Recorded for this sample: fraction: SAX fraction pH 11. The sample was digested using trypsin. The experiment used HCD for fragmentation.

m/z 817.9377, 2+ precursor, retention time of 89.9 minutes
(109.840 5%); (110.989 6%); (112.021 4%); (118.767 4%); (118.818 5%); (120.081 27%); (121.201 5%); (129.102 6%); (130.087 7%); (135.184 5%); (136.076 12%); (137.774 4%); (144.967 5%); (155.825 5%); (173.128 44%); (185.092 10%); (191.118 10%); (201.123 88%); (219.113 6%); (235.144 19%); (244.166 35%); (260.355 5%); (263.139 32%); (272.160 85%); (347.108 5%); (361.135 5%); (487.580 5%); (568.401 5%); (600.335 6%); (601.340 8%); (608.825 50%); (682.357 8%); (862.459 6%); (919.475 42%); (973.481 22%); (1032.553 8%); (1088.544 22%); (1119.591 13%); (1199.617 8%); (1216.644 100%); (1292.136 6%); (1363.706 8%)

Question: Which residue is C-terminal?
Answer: K = lysine.

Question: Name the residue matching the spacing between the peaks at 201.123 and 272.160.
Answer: Observed 71.037, residue mass 71.037, matched to alanine (A).

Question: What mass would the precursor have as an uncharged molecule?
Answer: The expression (m/z − 1.00728) × 2 evaluates to 1633.861 Da.

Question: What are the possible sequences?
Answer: SIAFPSIGSGRNGFPK
Reliability: high, 99%
Alternatives: none found

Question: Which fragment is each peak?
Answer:
| m/z | ion |
|---|---|
| 1216.644 | y12 |
| 201.123 | b2 |
| 272.160 | b3 |
| 608.825 | y12^2 |
| 173.128 | a2 |
| 919.475 | y9 |
| 244.166 | y2 |
| 120.081 | imm. F |
| 1119.591 | y11 |
| 191.118 | int(AF-28) |
| 185.092 | int(PS) |
| 1363.706 | y13 |
| 1199.617 | y12-17 |
| 682.357 | y13^2 |
| 1032.553 | y10 |
| 130.087 | y1-17 |
| 862.459 | y8 |
| 219.113 | int(AF) |
| 129.102 | y1-18 |

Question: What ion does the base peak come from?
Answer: The peak at m/z 1216.644 belongs to y12, i.e. the last 12 residues (PSIGSGRNGFPK), charge 1+.

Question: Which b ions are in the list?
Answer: b2 and b3.

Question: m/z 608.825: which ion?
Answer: It is y12^2 at m/z 608.825: the last 12 residues (PSIGSGRNGFPK), charge 2+.